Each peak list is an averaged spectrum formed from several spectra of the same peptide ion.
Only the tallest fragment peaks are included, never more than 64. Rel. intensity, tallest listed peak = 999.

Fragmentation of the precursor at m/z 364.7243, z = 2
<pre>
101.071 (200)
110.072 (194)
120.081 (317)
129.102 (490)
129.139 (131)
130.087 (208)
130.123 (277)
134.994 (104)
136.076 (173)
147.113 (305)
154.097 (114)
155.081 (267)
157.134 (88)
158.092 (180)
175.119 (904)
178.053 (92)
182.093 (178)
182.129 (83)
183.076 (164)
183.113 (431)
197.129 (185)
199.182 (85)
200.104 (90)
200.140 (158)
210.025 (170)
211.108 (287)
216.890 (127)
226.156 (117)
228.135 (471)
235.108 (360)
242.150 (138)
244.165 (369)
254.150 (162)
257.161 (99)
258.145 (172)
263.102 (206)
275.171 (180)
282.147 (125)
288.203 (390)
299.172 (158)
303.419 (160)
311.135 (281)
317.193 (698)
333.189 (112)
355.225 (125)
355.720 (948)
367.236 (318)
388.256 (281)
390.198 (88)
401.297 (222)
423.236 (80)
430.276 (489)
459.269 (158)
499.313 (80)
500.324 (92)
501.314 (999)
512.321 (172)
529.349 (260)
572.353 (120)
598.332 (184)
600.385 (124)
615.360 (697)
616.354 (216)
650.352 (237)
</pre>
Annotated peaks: 175.119 y1, 317.193 y3, 430.276 y4, 501.314 y5, 615.360 y6, 228.135 b2, 299.172 b3, 158.092 y1-NH3, 598.332 y6-NH3, 211.108 b2-NH3, 282.147 b3-NH3, 200.140 a2, 355.720 p-H2O^2+, 616.354 y6 iso1
Leading candidate: LNALAAR
Conf.: near certain, 99%
Modified residues: none; Calculated mass: 727.4341 Da; Matched intensity: 40%; Order not fixed by the main ion series: none

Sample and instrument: Biological source: Escherichia coli. The method of fragmentation was HCD.